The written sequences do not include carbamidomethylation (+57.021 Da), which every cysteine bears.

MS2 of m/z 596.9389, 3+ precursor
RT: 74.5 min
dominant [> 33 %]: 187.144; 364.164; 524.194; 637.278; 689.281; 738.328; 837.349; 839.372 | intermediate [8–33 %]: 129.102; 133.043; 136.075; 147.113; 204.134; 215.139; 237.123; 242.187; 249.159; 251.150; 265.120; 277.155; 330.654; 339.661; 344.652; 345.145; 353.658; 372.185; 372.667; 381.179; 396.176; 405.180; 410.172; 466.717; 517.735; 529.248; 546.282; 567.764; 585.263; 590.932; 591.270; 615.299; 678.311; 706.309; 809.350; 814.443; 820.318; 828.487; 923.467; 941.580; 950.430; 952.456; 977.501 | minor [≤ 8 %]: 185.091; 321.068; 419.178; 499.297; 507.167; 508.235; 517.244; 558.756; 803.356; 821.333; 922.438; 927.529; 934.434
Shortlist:
1. QFRNCMLTTLCCGK | almost certain
PTMs: only the fixed ones
Molecular formula: C72H121N23O22S4
Mass error: +0.5 ppm
Bond coverage: 10 of 13
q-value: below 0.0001
Source protein: Rhodopsin (Rho, P15409)
Protein positions: 312-325
Protein's organism: Mus musculus
Neutral mass: 1787.795 Da
Identified fragments:
y1-H2O 129.102
imm(C(cam)) 133.043
y1 147.113
internal LT-CO 187.144
y2 204.134
internal LT 215.139
internal CC 321.068
b5-H2O²⁺ 344.652
b5-NH3²⁺ 345.145
b5²⁺ 353.658
y3 364.164
b6-H2O²⁺ 410.172
b6²⁺ 419.178
b7-H2O²⁺ 466.717
y4-NH3 507.167
b8-H2O²⁺ 517.244
b8-NH3²⁺ 517.735
y4 524.194
b4-NH3 529.248
b4 546.282
b9-H2O²⁺ 567.764
prec-H2O³⁺ 590.932
prec-H2O³⁺ M+1 591.270
y5 637.278
a5 678.311
b5-NH3 689.281
b5 706.309
y6 738.328
a6 809.350
b6-NH3 820.318
b6 837.349
y7 839.372
a7 922.438
b7 950.430
y8 952.456

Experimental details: Sample organism: Mus musculus. Frozen retinas ground in liquid nitrogen, lysed in SDC buffer, reduced with TCEP, alkylated with chloroacetamide, digested with Lys-C and trypsin, desalted on C18; label-free DDA LC-MS/MS on Q Exactive, MaxQuant/MaxLFQ quantification. Recorded for this sample: material: retina; genotype: wild type; health: healthy; time: postnatal day 38; setting: dark rearing to postnatal day 28, then cyclic light rearing for 9 days; sex: male. Digestion enzyme: trypsin. Acquisition details: instrument Q Exactive, fragmentation HCD.